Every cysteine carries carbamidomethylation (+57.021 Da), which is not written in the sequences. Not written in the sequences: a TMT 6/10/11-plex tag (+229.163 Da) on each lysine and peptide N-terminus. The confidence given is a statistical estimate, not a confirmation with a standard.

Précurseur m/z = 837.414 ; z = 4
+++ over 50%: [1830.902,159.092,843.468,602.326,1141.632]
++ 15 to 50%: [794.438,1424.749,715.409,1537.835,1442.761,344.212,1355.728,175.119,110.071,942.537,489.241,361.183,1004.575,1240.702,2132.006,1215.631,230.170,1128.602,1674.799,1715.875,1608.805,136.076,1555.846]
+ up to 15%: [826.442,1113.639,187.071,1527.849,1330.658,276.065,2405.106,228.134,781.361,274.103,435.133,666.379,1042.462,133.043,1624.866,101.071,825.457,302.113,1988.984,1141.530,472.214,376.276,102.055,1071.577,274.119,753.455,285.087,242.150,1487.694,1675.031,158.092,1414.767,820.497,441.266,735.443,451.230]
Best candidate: NPPQQPLHVDSICDWDSGEVQLLQGER, probability 0.99
Modifications: only the fixed ones
Elemental formula: C141[13C]4H225N40[15N]O48S
Share of listed intensity explained: 88%
Bond coverage: 23 of 26
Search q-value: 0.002
Measured neutral mass: 3345.627 Da
Fragment matches: 101.071 immonium Q, 102.055 immonium E, 110.071 immonium H, 133.043 immonium C(cam), 158.092 y1-NH3, 159.092 immonium W, 175.119 y1, 187.071 int. GE, 228.134 int. VQ, 230.170 cleaved tag, 242.150 int. QL, 274.103 int. SGE, 274.119 int. DW-CO, 276.065 int. CD, 302.113 int. DW, 344.212 b1, 361.183 y3, 441.266 b2, 451.230 int. PPQQ, 472.214 y4-NH3, 489.241 y4, 602.326 y5, 666.379 b4, 715.409 y6, 794.438 b5, 825.457 y7-H2O, 826.442 y7-NH3, 843.468 y7, 942.537 y8, 1004.575 b7, 1071.577 y9, 1113.639 a8, 1128.602 y10, 1141.632 b8, 1215.631 y11, 1240.702 b9, 1330.658 y12, 1355.728 b10, 1414.767 a11, 1424.749 b11-H2O, 1442.761 b11, 1527.849 a12, 1537.835 b12-H2O, 1555.846 b12, 1715.875 b13, 1830.902 b14, 2132.006 b16, 2405.106 b19

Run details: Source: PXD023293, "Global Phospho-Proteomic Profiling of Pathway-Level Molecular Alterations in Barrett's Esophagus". Sample from Homo sapiens. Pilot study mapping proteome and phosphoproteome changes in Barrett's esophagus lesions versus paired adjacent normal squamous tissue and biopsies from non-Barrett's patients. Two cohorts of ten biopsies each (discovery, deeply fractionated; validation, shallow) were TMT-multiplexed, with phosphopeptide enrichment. Sample conditions: material: esophageal biopsy; multiplexed: Barrett's esophagus, paired adjacent normal and non-Barrett's control biopsies. The proteins underwent trypsin digestion. Mass spectrometer used: Q Exactive HF-X. Charge deconvolution was applied to those fragments whose charge was readable.